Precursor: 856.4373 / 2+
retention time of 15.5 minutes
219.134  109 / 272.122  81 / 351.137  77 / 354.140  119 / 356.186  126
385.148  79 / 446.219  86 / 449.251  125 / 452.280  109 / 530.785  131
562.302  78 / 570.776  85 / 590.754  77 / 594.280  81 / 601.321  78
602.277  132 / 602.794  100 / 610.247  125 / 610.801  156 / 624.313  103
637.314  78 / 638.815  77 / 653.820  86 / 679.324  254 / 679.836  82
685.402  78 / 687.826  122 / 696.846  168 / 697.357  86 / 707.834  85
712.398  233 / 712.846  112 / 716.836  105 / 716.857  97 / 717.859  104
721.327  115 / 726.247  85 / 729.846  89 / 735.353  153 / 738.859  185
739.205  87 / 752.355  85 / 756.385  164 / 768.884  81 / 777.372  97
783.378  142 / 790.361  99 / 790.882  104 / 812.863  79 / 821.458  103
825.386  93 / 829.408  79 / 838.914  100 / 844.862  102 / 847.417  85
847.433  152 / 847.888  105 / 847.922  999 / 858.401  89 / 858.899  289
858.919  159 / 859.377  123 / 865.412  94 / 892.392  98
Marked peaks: y2 219.13, y7 735.35, b3 356.19, b6 712.40, b10 2+ 610.80, b12 2+ 696.85, b14 2+ 790.88, b11-H2O 2+ 637.31, b13-NH3 2+ 738.86, parent-H2O 2+ 847.43, parent-NH3 2+ 847.92
Hits:
* QQVKDLHQQDATTSL: high, 95%
Calculated monoisotopic mass: 1710.8537 Da; Precursor mass error: +3.7 ppm; Backbone bonds with an ion: 7 of 14; Species: Cicer arietinum; Neutral mass: 1710.860 Da; Residues whose order the peaks leave open: Q1-V3, K4-L6, H7-Q8, Q9-D10, A11-T12

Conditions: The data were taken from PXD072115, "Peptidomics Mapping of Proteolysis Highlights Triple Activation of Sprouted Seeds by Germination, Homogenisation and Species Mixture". The instrument used was timsTOF Pro.